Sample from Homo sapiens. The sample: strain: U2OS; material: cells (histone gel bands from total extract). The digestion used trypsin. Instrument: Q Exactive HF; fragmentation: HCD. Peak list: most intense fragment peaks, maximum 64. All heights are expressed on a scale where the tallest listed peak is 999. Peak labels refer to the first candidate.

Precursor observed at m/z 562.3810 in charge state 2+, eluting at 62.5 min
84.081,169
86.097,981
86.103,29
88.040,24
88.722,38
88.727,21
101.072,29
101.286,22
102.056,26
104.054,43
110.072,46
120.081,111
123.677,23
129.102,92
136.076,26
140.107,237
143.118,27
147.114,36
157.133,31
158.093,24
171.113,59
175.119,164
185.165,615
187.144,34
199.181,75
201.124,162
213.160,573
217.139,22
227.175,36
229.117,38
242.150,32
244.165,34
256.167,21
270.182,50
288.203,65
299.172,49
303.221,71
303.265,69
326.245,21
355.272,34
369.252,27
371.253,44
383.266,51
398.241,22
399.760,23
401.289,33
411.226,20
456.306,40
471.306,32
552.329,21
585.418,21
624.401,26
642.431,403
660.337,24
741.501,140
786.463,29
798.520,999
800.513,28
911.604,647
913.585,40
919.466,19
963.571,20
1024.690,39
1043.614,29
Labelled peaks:
798.520 y7
86.097 immonium L/I
911.604 y8
185.165 a2
213.160 b2
642.431 y5
175.119 y1
741.501 y6
199.181 internal-LI-CO
288.203 y2
171.113 internal-IG
383.266 b4
270.182 internal-IGV
371.253 y6++
456.306 y8++
1024.690 y9
227.175 internal-LI
355.272 a4
401.289 y3
242.150 internal-GK[Propionyl]
143.118 internal-IG-CO
158.093 y1-NH3
399.760 y7++
398.241 internal-GVGK[Propionyl]
326.245 b3
Best match: VLIGVGK[Propionyl]LLR
Confidence: 90%
Matched intensity: 74% | Bonds covered: 8 of 9 | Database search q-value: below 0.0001 | Protein's organism: Homo sapiens | Measured neutral mass: 1122.747 Da | Stretches of unproven order: G6-K7